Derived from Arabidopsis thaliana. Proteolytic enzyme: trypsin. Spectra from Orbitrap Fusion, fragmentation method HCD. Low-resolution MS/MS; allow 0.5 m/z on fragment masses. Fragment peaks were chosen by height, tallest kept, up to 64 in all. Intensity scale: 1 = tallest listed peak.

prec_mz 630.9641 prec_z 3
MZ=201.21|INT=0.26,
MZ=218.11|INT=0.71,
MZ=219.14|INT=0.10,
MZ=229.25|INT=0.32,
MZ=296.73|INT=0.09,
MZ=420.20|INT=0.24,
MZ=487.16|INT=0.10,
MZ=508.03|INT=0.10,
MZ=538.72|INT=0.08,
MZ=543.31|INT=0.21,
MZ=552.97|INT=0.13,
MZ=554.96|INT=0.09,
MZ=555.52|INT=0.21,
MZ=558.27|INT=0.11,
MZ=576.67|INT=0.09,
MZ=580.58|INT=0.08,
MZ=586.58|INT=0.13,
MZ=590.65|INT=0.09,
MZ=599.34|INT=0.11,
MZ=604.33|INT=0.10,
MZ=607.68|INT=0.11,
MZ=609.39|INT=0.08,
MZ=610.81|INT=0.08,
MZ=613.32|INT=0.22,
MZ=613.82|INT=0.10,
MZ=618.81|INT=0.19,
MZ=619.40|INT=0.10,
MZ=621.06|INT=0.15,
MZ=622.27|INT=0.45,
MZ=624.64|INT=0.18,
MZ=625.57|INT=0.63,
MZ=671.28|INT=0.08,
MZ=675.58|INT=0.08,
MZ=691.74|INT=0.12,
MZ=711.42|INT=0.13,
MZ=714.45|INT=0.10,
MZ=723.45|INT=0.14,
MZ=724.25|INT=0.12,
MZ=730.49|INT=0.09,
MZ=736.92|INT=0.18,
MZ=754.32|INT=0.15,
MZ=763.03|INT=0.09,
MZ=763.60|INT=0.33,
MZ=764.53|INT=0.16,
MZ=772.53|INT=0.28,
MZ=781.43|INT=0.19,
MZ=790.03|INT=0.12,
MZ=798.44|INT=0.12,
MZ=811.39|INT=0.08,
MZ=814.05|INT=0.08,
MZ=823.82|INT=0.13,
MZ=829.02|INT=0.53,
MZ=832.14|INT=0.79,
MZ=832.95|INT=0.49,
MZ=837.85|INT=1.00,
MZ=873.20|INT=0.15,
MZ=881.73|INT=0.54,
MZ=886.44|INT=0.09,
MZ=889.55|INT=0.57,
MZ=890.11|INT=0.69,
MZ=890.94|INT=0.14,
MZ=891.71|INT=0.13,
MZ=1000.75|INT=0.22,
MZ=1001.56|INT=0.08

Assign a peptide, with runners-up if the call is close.
LDASRPASSDKNNDSDAK
ID confidence: 0.99

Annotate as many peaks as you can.
a2 or y2-NH3 201.21
y2 218.11
b2 229.25
y4 420.20
b5 543.31
b12++ 622.27
b7 711.42
y7 763.60
y7 isotope 764.53
b8-NH3 781.43
b8 798.44
y16++ 832.14
b16++ 837.85
b17++ 873.20
y17++ 889.55

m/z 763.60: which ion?
Ion y7 is the peak at m/z 763.60: the last 7 residues (NNDSDAK), charge 1+.

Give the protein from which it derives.
Ubiquitin carboxyl-terminal hydrolase 24 (UBP24, Q9FPS3), residues 78 to 95 (not unique: other genes encoding it, 2).

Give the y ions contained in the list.
y2, y4, y7, y16 and y17.